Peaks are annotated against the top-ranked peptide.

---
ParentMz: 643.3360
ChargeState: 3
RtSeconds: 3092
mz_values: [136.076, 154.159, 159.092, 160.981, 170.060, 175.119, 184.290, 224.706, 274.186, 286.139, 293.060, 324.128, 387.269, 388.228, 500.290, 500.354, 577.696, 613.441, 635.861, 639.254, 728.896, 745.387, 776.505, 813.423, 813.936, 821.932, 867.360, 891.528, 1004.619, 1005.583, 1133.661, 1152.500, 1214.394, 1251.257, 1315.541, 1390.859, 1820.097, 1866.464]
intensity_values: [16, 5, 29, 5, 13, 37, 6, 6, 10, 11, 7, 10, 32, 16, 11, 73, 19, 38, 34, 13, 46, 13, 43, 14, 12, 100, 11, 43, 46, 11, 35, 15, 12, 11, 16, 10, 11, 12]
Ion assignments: 175.119 -> y1, 274.186 -> y2, 387.269 -> y3, 500.354 -> y4, 613.441 -> y5, 776.505 -> y6, 891.528 -> y7, 1004.619 -> y8, 1133.661 -> y9, 635.861 -> y10(2+), 728.896 -> y12(2+), 821.932 -> y13(2+), 286.139 -> b3, 1152.500 -> b10, 1315.541 -> b11, 813.423 -> y13-17(2+), 324.128 -> int(GEH), 136.076 -> imm Y, 159.092 -> imm W
Putative peptide: DGIWGEHEIDYILLVR (99%)
Mods: none
Elemental formula: C89H134N22O26
Mass error: +1.1 ppm
Backbone bonds with an ion: 12 of 15
Protein: Isopentenyl-diphosphate Delta-isomerase 1 (IDI1, Q13907)
Taxon: Homo sapiens
Observed mass: 1926.986 Da
Order not shown by the fragments: D1-I3, G5-E6

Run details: The sample was sourced from Homo sapiens. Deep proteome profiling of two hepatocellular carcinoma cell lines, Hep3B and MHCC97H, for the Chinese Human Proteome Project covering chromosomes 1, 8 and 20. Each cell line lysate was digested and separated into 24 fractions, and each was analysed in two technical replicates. Recorded for this sample: run type: fraction series; strain: Hep3B; material: cells; health: hepatocellular carcinoma; method: Q Exactive, data-dependent LC-MS/MS; fraction: fraction 9. For these spectra the fragmentation method was HCD.